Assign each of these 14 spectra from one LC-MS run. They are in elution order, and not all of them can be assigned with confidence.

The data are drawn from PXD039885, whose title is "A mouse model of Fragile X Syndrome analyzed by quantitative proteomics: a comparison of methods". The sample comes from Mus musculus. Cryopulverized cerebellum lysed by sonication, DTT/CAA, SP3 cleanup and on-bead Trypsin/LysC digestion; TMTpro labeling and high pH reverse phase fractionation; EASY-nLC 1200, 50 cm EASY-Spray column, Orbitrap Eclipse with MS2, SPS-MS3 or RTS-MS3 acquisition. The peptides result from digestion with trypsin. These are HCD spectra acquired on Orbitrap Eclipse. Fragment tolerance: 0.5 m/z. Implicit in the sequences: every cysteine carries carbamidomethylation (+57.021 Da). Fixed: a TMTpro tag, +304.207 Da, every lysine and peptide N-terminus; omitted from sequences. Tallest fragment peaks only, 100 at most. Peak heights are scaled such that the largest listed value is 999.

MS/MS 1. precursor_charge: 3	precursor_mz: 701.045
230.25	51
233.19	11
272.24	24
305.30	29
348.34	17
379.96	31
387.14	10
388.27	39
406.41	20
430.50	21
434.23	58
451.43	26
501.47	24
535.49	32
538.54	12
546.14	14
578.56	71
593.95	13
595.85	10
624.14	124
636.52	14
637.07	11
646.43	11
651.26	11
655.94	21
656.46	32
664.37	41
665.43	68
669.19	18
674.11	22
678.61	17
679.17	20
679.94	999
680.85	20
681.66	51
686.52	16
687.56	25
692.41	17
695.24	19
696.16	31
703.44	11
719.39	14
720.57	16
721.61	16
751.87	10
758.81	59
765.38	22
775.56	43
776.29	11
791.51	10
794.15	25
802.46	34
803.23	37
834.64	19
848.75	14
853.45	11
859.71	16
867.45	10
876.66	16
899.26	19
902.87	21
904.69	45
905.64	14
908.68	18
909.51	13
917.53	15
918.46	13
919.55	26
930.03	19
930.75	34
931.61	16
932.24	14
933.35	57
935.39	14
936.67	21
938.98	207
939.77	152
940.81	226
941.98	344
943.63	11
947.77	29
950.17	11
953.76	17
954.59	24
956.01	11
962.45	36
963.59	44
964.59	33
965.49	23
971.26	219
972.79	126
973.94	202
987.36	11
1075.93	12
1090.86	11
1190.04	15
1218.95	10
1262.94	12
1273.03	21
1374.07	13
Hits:
1. ETETM[Oxidation]NQATPARK (high, 90%)
Backbone bonds with an ion: 7 of 12; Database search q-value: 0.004; Precursor neutral mass: 2100.113 Da
Matched peaks:
388.27 → y4++
434.23 → b1
451.43 → y1
535.49 → b2
664.37 → b3
765.38 → b4
775.56 → y4
947.77 → y6

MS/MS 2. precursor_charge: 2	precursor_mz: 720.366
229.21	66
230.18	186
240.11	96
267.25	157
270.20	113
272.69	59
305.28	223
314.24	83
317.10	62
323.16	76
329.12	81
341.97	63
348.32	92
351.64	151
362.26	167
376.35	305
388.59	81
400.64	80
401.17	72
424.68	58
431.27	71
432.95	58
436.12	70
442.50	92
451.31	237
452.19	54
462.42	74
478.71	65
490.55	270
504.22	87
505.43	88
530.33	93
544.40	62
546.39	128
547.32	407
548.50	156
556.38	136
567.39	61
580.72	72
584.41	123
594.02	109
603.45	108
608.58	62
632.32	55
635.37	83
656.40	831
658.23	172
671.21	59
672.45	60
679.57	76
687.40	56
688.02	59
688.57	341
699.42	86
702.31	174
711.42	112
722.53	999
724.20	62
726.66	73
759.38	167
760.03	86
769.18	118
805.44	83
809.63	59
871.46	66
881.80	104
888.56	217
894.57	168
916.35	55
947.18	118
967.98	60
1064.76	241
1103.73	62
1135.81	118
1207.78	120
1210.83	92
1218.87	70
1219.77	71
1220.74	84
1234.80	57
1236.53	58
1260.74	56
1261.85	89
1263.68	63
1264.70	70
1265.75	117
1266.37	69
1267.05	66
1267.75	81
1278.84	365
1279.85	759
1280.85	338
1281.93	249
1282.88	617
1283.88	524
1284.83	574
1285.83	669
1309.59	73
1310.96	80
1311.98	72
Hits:
1. AGIGDSGCTAAR (high, 90%)
Backbone bonds with an ion: 6 of 11; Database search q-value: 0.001; Protein's organism: Mus musculus; Precursor neutral mass: 1438.717 Da
Matched peaks:
229.21 → y2-NH3
348.32 → a1
376.35 → b1
546.39 → b3
603.45 → b4
635.37 → y6
711.42 → parent-H2O++
722.53 → y7
805.44 → b6
894.57 → y9
1064.76 → y11
1265.75 → b11

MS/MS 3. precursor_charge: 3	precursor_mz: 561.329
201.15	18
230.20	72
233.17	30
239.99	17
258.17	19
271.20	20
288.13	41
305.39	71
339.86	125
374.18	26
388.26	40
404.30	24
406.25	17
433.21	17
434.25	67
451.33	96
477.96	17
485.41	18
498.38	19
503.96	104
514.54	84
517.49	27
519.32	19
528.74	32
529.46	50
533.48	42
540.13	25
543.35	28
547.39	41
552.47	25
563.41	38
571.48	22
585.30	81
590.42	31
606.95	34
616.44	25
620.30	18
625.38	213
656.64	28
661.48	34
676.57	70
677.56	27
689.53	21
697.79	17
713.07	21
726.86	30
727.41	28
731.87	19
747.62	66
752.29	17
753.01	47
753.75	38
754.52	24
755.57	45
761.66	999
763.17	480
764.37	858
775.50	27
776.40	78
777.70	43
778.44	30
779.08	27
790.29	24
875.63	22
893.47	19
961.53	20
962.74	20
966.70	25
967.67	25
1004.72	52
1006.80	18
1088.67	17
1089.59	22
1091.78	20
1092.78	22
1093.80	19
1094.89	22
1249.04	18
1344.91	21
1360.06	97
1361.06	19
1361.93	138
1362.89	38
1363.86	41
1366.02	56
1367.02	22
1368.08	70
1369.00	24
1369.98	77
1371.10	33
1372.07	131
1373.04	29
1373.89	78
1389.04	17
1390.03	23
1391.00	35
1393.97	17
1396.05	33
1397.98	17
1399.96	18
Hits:
1. ELEAQEARK (high, 90%)
Backbone bonds with an ion: 5 of 8; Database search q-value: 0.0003; Protein's organism: Mus musculus; Precursor neutral mass: 1680.965 Da
Matched peaks:
339.86 → y3++
451.33 → y1
503.96 → y6++
676.57 → b3
677.56 → b3 13C
747.62 → b4
875.63 → b5
1004.72 → b6
1006.80 → y6

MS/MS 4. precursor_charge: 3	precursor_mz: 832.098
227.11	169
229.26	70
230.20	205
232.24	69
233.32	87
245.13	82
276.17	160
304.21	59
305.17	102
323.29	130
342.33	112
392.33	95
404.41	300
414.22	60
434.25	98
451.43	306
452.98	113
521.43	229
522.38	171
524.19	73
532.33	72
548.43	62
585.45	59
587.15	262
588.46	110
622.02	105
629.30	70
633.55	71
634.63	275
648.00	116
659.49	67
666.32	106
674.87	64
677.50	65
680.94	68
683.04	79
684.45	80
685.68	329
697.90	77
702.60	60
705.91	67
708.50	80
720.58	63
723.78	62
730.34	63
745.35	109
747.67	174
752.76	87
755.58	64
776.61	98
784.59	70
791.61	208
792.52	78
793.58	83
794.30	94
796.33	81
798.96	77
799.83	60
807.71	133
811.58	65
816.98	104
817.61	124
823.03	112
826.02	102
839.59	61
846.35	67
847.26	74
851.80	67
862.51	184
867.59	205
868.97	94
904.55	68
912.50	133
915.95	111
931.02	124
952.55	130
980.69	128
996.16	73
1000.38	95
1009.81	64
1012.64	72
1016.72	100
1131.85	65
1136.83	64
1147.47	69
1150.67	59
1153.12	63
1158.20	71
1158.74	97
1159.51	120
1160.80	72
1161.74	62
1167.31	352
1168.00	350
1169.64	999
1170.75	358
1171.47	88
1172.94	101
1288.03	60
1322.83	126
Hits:
1. SEILDESEDYSDTKVR (very high, 99%)
Backbone bonds with an ion: 10 of 15; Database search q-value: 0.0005; Protein's organism: Mus musculus; Precursor neutral mass: 2493.272 Da
Matched peaks:
392.33 → b1
404.41 → y4++
521.43 → b2
587.15 → y7++
634.63 → b3
747.67 → b4
752.76 → y10++
807.71 → y4
816.98 → y11++
862.51 → b5
931.02 → y13++
1009.81 → y6
1160.80 → b15++
1172.94 → y7
1322.83 → b9

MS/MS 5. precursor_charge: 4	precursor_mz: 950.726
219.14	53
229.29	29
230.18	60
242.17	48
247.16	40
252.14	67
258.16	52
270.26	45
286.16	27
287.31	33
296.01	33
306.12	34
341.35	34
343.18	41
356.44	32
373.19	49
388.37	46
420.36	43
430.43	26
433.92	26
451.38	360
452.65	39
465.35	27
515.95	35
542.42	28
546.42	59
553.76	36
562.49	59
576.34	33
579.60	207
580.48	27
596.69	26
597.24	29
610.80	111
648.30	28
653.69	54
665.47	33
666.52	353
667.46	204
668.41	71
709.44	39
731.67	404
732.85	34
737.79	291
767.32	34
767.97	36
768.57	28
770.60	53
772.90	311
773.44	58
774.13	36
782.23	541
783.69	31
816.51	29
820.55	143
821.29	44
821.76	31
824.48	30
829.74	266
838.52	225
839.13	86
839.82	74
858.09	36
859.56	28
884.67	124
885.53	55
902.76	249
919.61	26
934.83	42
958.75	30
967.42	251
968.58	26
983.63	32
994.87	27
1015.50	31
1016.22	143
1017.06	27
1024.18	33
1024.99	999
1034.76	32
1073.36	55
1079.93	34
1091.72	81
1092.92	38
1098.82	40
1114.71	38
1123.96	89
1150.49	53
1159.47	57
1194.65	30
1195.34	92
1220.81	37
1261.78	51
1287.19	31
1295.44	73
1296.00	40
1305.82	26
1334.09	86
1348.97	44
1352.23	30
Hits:
1. DRPSESDELQTIQEDPTAASGGLDVM[Oxidation]ASQK (very high, 99%)
Backbone bonds with an ion: 16 of 29; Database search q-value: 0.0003; Protein's organism: Mus musculus; Precursor neutral mass: 3798.875 Da
Matched peaks:
420.36 → b1
451.38 → y1
579.60 → y2
580.48 → y2 13C
610.80 → b8++
666.52 → y3
731.67 → b10++
737.79 → y4
782.23 → b11++
829.74 → b12-H2O++
838.52 → b12++
884.67 → y5
885.53 → y5 13C
902.76 → b13++
934.83 → y16++
967.42 → b14++
983.63 → y6
1091.72 → b7
1098.82 → y7
1123.96 → b17++
1220.81 → b8

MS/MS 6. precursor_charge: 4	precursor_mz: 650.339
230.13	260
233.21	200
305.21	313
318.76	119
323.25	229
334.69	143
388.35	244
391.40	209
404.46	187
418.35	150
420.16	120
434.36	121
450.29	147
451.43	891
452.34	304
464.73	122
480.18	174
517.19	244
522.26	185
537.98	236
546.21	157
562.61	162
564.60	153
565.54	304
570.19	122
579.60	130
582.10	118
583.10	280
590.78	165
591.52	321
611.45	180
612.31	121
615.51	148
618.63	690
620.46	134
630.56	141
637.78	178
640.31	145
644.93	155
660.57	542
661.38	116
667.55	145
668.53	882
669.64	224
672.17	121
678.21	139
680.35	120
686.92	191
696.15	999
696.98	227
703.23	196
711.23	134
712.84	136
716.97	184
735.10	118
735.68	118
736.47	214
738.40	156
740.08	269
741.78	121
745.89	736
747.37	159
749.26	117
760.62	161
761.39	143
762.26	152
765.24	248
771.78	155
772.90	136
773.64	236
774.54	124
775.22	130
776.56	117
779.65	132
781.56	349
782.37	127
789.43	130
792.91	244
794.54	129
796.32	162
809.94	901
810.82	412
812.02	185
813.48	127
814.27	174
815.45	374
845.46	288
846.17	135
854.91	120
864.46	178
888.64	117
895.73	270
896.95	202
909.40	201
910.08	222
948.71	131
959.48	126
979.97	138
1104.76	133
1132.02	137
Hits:
1. EGAREEDLDAVEAQIGCK (very high, 99%)
Backbone bonds with an ion: 9 of 17; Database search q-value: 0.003; Protein's organism: Mus musculus; Precursor neutral mass: 2597.327 Da
Matched peaks:
434.36 → b1
451.43 → y1
452.34 → y1 13C
611.45 → y2
660.57 → b9++
668.53 → y3
669.64 → y3 13C
696.15 → b10++
781.56 → y4
782.37 → y4 13C
809.94 → b12++
845.46 → b13++
909.40 → y5 or b14++

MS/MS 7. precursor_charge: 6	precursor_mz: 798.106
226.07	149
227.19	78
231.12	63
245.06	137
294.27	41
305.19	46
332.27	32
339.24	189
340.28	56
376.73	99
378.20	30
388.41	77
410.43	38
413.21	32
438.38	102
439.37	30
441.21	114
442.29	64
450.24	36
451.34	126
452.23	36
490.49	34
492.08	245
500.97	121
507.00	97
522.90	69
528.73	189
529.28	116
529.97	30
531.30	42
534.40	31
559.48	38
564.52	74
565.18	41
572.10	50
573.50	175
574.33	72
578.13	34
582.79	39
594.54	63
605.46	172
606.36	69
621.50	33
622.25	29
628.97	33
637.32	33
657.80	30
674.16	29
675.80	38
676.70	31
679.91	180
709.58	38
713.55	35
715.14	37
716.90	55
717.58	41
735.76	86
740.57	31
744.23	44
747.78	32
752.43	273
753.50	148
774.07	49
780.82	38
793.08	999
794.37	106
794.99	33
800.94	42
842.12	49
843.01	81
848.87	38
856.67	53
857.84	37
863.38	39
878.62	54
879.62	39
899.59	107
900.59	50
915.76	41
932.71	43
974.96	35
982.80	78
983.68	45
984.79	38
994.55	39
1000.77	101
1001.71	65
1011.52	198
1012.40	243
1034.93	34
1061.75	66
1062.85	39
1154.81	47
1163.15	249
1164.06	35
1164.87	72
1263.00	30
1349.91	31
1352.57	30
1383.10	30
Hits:
1. AASAFFTYVSLNQEGKPM[Oxidation]PVPQLVPETEDEKK (very high, 99%)
Backbone bonds with an ion: 8 of 31; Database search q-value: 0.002; Protein's organism: Mus musculus; Precursor neutral mass: 4782.592 Da
Matched peaks:
226.07 → y1++
451.34 → y1
452.23 → y1 13C
500.97 → b7++
507.00 → y3++
534.40 → b3
605.46 → b4
606.36 → b4 13C
752.43 → b5
753.50 → b5 13C
899.59 → b6
900.59 → b6 13C
1000.77 → b7
1001.71 → b7 13C
1011.52 → y12++

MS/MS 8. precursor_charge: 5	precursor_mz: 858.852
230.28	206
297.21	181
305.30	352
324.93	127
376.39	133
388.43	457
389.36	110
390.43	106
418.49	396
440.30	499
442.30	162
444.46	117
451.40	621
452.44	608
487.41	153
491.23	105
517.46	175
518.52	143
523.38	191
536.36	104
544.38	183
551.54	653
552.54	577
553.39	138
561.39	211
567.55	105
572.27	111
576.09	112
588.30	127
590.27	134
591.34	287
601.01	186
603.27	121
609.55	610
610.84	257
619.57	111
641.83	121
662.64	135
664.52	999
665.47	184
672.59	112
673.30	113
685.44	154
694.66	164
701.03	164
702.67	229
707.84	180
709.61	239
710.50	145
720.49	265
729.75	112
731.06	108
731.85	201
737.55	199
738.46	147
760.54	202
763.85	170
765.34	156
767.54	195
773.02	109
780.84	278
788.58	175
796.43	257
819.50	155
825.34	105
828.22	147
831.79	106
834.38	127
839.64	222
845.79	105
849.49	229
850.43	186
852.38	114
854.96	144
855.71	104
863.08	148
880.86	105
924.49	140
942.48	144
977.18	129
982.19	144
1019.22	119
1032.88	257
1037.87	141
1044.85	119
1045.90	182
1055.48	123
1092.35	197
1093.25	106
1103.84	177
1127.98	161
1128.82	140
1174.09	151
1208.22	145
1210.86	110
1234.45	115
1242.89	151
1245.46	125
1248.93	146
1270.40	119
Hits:
1. M[Oxidation]VIPGGIDVNTYLQKPSQGM[Oxidation]TSADDFFQGTK (high, 90%)
Backbone bonds with an ion: 8 of 30; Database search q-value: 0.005; Protein's organism: Mus musculus; Precursor neutral mass: 4289.224 Da
Matched peaks:
305.30 → y3++
451.40 → y1
551.54 → b2
552.54 → y2
553.39 → y2 13C
609.55 → y3
664.52 → b3
665.47 → b3 13C
737.55 → y4
1019.22 → y16++
1103.84 → b8
1127.98 → b15++

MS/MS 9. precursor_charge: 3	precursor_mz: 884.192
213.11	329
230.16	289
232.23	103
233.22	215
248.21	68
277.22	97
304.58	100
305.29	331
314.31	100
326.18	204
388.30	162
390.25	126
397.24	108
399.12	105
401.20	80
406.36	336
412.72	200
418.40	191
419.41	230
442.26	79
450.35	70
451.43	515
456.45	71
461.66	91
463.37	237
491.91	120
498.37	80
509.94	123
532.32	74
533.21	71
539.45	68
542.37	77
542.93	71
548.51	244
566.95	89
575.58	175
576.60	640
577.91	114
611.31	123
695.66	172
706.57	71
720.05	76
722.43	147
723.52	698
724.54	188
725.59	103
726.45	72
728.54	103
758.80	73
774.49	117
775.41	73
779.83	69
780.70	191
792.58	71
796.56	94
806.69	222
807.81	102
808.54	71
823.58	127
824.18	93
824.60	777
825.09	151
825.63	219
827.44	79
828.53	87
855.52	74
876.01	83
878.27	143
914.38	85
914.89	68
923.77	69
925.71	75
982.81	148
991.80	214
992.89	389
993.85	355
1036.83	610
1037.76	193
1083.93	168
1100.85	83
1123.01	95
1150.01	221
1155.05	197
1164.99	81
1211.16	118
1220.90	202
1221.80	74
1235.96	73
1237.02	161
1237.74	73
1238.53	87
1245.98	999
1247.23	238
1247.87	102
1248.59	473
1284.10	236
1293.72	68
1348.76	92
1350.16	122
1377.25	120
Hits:
1. TGLFTPDLAFEATVKK (very high, 99%)
Backbone bonds with an ion: 13 of 15; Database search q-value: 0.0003; Precursor neutral mass: 2649.554 Da
Matched peaks:
406.36 → b1
451.43 → y1
463.37 → b2
539.45 → y9+++
548.51 → a3
575.58 → b8++
576.60 → b3
611.31 → b9++
723.52 → b4
724.54 → b4 13C
806.69 → b5-H2O
807.81 → b5-H2O 13C
824.60 → b5
914.38 → y11++
982.81 → y3
1036.83 → b7
1037.76 → b7 13C
1083.93 → y4
1100.85 → b15++
1155.05 → y5
1220.90 → b9
1221.80 → b9 13C
1284.10 → y6

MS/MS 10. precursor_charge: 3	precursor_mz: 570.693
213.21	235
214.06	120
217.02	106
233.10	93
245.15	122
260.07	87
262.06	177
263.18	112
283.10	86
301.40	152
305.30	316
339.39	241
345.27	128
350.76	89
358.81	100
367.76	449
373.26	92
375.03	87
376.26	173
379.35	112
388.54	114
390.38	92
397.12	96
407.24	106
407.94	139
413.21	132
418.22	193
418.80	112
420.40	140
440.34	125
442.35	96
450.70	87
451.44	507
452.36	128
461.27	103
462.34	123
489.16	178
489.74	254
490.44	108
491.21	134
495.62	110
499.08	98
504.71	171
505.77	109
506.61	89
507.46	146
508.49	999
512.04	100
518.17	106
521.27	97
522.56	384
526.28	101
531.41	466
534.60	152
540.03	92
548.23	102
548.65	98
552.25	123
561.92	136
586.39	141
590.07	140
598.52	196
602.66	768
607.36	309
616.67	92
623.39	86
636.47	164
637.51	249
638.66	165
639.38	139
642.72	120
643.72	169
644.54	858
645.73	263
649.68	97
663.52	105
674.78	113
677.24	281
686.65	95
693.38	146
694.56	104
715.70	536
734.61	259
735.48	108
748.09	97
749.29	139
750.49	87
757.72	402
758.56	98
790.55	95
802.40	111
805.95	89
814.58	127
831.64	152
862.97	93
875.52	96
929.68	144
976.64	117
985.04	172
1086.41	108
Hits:
1. LTSELQGLLK (moderate, 75%)
2. LLLLCRWK (very low, 10%)
Precursor neutral mass: 1709.057 Da
Matched peaks (first sequence):
367.76 → y4++
418.22 → b1
451.44 → y1
452.36 → y1 13C
508.49 → b7-H2O++
734.61 → y4
976.64 → b6

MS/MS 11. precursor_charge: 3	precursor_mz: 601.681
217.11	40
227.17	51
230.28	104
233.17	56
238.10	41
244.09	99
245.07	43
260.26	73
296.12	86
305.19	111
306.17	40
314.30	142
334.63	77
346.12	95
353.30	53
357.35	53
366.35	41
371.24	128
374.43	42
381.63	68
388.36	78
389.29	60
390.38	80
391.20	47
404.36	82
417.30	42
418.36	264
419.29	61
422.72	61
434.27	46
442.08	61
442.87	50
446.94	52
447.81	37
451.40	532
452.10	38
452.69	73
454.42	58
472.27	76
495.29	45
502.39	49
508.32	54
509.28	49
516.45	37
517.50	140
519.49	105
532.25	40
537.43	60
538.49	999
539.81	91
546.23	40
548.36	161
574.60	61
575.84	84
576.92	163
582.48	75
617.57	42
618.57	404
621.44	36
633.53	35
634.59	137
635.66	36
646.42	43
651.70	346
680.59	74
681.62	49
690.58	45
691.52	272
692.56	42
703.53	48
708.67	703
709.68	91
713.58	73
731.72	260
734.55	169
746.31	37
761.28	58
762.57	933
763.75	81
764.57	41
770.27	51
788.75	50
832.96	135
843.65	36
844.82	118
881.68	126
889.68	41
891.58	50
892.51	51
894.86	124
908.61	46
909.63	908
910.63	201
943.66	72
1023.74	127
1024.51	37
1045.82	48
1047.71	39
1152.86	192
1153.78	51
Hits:
1. LTDGAFWGLSK (very high, 99%)
Backbone bonds with an ion: 9 of 10; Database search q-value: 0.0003; Protein's organism: Mus musculus; Precursor neutral mass: 1802.021 Da
Matched peaks:
390.38 → a1
418.36 → b1
419.29 → b1 13C
451.40 → y1
519.49 → b2
538.49 → y2
634.59 → b3 or y3-NH3
651.70 → y3
690.58 → y4-H2O
691.52 → b4
692.56 → b4 13C
708.67 → y4
709.68 → y4 13C
762.57 → b5
763.75 → b5 13C
894.86 → y5
909.63 → b6
910.63 → b6 13C
1023.74 → y6-H2O
1152.86 → b8
1153.78 → b8 13C

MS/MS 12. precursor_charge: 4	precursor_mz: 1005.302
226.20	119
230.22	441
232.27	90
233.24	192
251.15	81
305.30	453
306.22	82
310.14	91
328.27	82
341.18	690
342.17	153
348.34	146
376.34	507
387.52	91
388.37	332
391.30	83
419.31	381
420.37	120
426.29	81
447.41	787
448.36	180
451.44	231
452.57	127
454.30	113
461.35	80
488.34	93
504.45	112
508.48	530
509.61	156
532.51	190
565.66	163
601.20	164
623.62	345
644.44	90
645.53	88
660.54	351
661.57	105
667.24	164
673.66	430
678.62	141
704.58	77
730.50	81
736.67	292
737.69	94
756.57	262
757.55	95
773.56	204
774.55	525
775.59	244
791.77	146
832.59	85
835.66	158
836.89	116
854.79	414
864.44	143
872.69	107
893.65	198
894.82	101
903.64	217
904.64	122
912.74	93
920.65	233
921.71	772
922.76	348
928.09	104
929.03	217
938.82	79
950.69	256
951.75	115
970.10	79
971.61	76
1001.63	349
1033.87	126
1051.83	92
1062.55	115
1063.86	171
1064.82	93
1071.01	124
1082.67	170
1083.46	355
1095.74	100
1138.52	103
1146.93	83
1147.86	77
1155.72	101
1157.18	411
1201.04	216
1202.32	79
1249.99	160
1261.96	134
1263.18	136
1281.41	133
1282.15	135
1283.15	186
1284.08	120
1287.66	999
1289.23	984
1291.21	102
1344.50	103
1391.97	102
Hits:
1. NLQLFMENKQPEDDLFDRLNTGILNK (very high, 99%)
Backbone bonds with an ion: 11 of 25; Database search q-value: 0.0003; Protein's organism: Mus musculus; Precursor neutral mass: 4017.179 Da
Matched peaks:
391.30 → a1
419.31 → b1
420.37 → b1 13C
451.44 → y1
504.45 → a2
532.51 → b2 or y7++
660.54 → b3 or y3-H2O
667.24 → y9++
678.62 → y3
756.57 → b4-NH3
757.55 → b4-NH3 13C
773.56 → b4
791.77 → y4
854.79 → y12++
920.65 → b5
928.09 → b10++
1063.86 → y7
1064.82 → y7 13C
1082.67 → y16++ or y22+++
1146.93 → y17++

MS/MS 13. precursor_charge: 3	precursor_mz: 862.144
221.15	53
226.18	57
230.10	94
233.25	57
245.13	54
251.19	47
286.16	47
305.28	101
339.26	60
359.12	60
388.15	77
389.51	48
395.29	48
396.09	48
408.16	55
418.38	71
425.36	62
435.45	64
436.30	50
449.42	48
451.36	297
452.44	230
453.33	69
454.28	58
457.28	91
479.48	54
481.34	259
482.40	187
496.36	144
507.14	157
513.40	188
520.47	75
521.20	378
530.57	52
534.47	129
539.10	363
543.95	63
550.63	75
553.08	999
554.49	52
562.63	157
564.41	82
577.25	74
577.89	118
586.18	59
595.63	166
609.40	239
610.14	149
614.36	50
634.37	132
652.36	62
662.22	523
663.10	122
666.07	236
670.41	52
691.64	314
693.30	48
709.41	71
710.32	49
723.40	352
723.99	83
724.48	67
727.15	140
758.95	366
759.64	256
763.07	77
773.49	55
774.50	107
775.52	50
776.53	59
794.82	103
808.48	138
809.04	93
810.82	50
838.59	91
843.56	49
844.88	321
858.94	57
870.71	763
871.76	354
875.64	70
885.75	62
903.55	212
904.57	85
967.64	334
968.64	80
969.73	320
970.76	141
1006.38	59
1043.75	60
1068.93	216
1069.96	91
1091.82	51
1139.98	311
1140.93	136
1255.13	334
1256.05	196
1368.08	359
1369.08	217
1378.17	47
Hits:
1. SGIM[Oxidation]EEHLLDAVVPFLPLQR (very high, 99%)
Backbone bonds with an ion: 12 of 19; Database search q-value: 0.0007; Protein's organism: Mus musculus; Precursor neutral mass: 2583.410 Da
Matched peaks:
449.42 → b2
513.40 → y4
534.47 → a3 or y14-H2O+++
553.08 → b7++
562.63 → b3
666.07 → b9++
691.64 → b4-H2O
723.40 → b10++
758.95 → b11++
808.48 → b12++
838.59 → b5
870.71 → y7
871.76 → y7 13C
967.64 → b6
968.64 → b6 13C
969.73 → y8
970.76 → y8 13C
1068.93 → y9 or y18++
1139.98 → y10
1140.93 → y10 13C
1255.13 → y11
1256.05 → y11 13C
1368.08 → y12
1369.08 → y12 13C

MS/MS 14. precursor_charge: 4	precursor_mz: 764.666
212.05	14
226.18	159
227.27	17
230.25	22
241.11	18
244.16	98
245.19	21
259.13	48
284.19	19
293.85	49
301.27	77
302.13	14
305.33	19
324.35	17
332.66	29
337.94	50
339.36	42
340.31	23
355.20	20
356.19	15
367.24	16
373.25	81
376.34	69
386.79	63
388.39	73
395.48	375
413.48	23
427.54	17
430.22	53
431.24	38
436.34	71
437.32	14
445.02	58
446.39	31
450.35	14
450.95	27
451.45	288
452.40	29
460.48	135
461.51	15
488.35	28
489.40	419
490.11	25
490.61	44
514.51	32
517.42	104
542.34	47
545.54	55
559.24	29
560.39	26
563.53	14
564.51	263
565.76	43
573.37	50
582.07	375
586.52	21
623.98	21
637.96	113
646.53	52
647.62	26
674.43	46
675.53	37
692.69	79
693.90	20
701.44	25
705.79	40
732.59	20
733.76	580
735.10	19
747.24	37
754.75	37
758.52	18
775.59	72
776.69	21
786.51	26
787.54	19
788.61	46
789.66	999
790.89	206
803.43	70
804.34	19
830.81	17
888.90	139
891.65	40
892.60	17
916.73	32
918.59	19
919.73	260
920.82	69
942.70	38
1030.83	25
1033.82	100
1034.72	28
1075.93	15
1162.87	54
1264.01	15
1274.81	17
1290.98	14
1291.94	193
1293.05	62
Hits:
1. MPNQIATLDFNDTFLSIEHLK (high, 90%)
Backbone bonds with an ion: 4 of 20; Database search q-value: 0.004; Protein's organism: Mus musculus; Precursor neutral mass: 3054.635 Da
Matched peaks:
226.18 → y1++
436.34 → b1
437.32 → b1 13C
451.45 → y1
452.40 → y1 13C
564.51 → y2
1030.83 → y6